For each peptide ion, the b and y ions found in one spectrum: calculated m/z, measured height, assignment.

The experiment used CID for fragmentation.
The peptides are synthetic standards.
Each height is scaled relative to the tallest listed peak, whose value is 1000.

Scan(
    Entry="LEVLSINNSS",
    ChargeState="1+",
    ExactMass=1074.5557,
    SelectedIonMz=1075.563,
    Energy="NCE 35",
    ions={342.202: (96, "b3"), 421.168: (82, "y4"), 455.286: (96, "b4"), 534.252: (164, "y5"), 542.318: (247, "b5"), 621.284: (616, "y6"), 655.403: (438, "b6"), 734.368: (644, "y7"), 769.445: (178, "b7"), 833.436: (329, "y8"), 883.488: (466, "b8"), 970.520: (1000, "b9")}
)

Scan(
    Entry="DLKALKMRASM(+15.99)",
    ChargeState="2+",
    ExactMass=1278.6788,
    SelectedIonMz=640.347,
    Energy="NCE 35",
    ions={357.213: (43, "b3"), 428.250: (239, "b4"), 462.244: (65, "y8^2"), 480.223: (109, "y4"), 514.308: (43, "b9^2"), 526.291: (435, "y9^2"), 541.334: (261, "b5"), 557.824: (152, "b10^2"), 582.833: (1000, "y10^2"), 611.264: (391, "y5"), 669.429: (65, "b6"), 739.359: (413, "y6"), 800.470: (43, "b7"), 852.443: (478, "y7"), 923.480: (587, "y8"), 956.571: (43, "b8"), 1027.608: (43, "b9"), 1051.575: (22, "y9")}
)

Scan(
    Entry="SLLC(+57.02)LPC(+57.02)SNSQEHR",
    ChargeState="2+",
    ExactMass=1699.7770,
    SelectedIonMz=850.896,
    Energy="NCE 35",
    ions={312.178: (30, "y2"), 314.207: (30, "b3"), 441.220: (30, "y3"), 474.238: (50, "b4"), 557.738: (70, "y9^2"), 569.279: (40, "y4"), 587.322: (70, "b5"), 614.280: (60, "y10^2"), 656.311: (40, "y5"), 694.296: (120, "y11^2"), 750.838: (230, "y12^2"), 763.840: (30, "b13^2"), 770.354: (70, "y6"), 807.380: (90, "y13^2"), 844.406: (10, "b7"), 857.386: (50, "y7"), 1017.417: (40, "y8"), 1045.480: (10, "b9"), 1114.469: (1000, "y9"), 1227.553: (130, "y10"), 1387.584: (50, "y11"), 1389.614: (20, "b12"), 1526.673: (40, "b13")}
)

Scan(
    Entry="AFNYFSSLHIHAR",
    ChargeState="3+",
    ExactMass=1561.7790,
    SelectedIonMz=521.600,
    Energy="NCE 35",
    ions={219.113: (80, "b2"), 333.156: (30, "b3"), 417.241: (20, "y7^2"), 460.757: (80, "y8^2"), 496.219: (60, "b4"), 534.291: (260, "y9^2"), 615.823: (180, "y10^2"), 643.287: (10, "b5"), 672.844: (1000, "y11^2"), 746.442: (30, "y6")}
)

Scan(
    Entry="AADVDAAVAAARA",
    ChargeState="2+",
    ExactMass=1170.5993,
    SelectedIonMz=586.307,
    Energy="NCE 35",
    ions={246.156: (30, "y2"), 258.108: (20, "b3"), 317.193: (60, "y3"), 357.177: (30, "b4"), 388.230: (120, "y4"), 459.267: (170, "y5"), 472.204: (130, "b5"), 515.270: (30, "y11^2"), 541.783: (1000, "b12^2"), 543.241: (60, "b6"), 550.788: (30, "y12^2"), 558.336: (110, "y6"), 614.278: (70, "b7"), 629.373: (60, "y7"), 700.410: (40, "y8"), 713.346: (130, "b8"), 784.384: (110, "b9"), 815.437: (80, "y9"), 855.421: (70, "b10"), 926.458: (40, "b11"), 1029.532: (10, "y11")}
)

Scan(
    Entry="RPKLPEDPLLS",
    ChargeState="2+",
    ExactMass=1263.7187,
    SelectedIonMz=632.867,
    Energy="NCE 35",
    ions={219.134: (10, "y2"), 254.161: (80, "b2"), 382.256: (20, "b3"), 418.735: (20, "b7^2"), 429.271: (300, "y4"), 467.261: (30, "b8^2"), 495.340: (90, "b4"), 523.803: (360, "b9^2"), 544.298: (20, "y5"), 554.816: (10, "y10^2"), 580.345: (1000, "b10^2"), 592.393: (20, "b5"), 721.436: (50, "b6"), 770.393: (60, "y7"), 836.462: (530, "b7"), 933.515: (30, "b8"), 1011.572: (50, "y9"), 1046.599: (20, "b9")}
)

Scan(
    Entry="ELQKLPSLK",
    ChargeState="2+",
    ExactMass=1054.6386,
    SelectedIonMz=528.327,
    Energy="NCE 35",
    ions={222.644: (10, "y4^2"), 243.134: (80, "b2"), 260.197: (420, "y2"), 343.234: (30, "y6^2"), 347.229: (40, "y3"), 355.216: (20, "b6^2"), 371.193: (100, "b3"), 398.732: (300, "b7^2"), 407.263: (110, "y7^2"), 444.282: (440, "y4"), 455.274: (70, "b8^2"), 463.805: (300, "y8^2"), 499.287: (90, "b4"), 557.366: (280, "y5"), 612.372: (80, "b5"), 685.461: (220, "y6"), 709.424: (20, "b6"), 796.456: (1000, "b7"), 813.519: (150, "y7"), 909.540: (530, "b8"), 926.603: (70, "y8")}
)

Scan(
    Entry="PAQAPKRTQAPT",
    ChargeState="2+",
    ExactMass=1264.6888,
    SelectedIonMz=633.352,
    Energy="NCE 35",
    ions={217.118: (175, "y2"), 288.155: (50, "y3"), 297.156: (225, "b3"), 368.193: (250, "b4"), 375.224: (100, "b7^2"), 416.214: (25, "y4"), 425.748: (25, "b8^2"), 449.759: (75, "y8^2"), 465.246: (75, "b5"), 485.277: (175, "y9^2"), 489.778: (175, "b9^2"), 517.262: (50, "y5"), 525.296: (800, "b10^2"), 549.307: (325, "y10^2"), 573.823: (725, "b11^2"), 584.825: (875, "y11^2"), 593.341: (175, "b6"), 673.363: (100, "y6"), 749.442: (175, "b7"), 801.458: (125, "y7"), 850.489: (75, "b8"), 898.510: (1000, "y8"), 969.548: (325, "y9"), 978.548: (175, "b9"), 1049.585: (400, "b10"), 1097.606: (100, "y10")}
)

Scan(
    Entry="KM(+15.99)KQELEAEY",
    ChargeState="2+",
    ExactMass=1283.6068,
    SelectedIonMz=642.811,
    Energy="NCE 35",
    ions={276.138: (150, "b2"), 311.124: (100, "y2"), 382.161: (75, "y3"), 387.713: (50, "b6^2"), 404.233: (50, "b3"), 452.234: (200, "b7^2"), 487.752: (275, "b8^2"), 511.203: (125, "y4"), 532.291: (75, "b4"), 552.274: (1000, "b9^2"), 578.763: (125, "y9^2"), 624.288: (625, "y5"), 661.334: (100, "b5"), 753.330: (25, "y6"), 774.418: (175, "b6"), 903.460: (500, "b7"), 974.498: (275, "b8"), 1009.484: (125, "y8"), 1156.519: (125, "y9")}
)

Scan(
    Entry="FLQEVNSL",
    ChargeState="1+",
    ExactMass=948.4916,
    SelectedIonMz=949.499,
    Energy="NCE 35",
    ions={389.218: (120, "b3"), 432.245: (10, "y4"), 518.261: (380, "b4"), 561.288: (90, "y5"), 617.329: (1000, "b5"), 689.346: (200, "y6"), 731.372: (450, "b6"), 802.430: (30, "y7"), 818.404: (780, "b7")}
)

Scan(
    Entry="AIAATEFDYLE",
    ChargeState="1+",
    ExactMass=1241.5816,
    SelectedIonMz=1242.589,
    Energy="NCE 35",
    ions={539.235: (40, "y4"), 557.293: (60, "b6"), 686.303: (80, "y5"), 704.361: (80, "b7"), 815.346: (70, "y6"), 819.388: (230, "b8"), 916.393: (70, "y7"), 982.452: (880, "b9"), 987.431: (50, "y8"), 1058.468: (70, "y9"), 1095.536: (1000, "b10"), 1171.552: (10, "y10")}
)